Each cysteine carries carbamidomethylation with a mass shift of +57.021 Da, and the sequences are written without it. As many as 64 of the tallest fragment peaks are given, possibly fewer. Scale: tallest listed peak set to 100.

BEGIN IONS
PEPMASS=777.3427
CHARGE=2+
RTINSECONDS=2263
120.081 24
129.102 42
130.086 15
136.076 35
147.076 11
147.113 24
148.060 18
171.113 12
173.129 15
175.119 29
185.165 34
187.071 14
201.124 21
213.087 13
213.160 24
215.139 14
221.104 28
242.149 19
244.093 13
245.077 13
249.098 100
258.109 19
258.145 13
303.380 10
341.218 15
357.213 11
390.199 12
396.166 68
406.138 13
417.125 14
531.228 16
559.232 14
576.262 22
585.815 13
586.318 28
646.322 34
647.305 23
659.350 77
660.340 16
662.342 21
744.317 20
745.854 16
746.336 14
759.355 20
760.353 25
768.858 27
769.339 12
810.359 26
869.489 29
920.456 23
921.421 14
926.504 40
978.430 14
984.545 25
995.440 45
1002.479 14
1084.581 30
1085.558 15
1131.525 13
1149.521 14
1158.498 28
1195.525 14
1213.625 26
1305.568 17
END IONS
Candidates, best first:
1) (-17.03)-QHFYGQYAGENEK, fairly confident
Modified residues: cyclisation to pyroglutamate on the N-terminus; Formula: C70H92N18O23; Calculated monoisotopic mass: 1552.6583 Da; Share of listed intensity explained: 40%; Cleavages seen: 8 of 12; Precursor neutral mass: 1552.671 Da; Residues whose order the peaks leave open: Q1-H2, G5-Q6, G9-E10, N11-E12
Identified fragments: {"120.081": "F immonium", "129.102": "y_1-H2O", "130.086": "y_1-NH3", "136.076": "Y immonium", "147.113": "y_1", "221.104": "a_2", "249.098": "b_2", "258.109": "int AGE", "258.145": "y_2-H2O", "390.199": "y_3", "396.166": "b_3", "559.232": "b_4", "576.262": "y_5", "647.305": "y_6", "744.317": "b_6", "810.359": "y_7", "978.430": "b_8", "995.440": "y_9", "1158.498": "y_10", "1305.568": "y_11"}
Probable co-eluting peptide: VIQEGTGPIPTTGQR/2 at m/z 777.42, with y_1 175.119, b_2 213.160, b_3 341.218, y_6 659.350, y_8 869.489, y_9 926.504, y_11 1084.581, y_12 1213.625

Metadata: Proteolysis was carried out with trypsin. The method of fragmentation was HCD.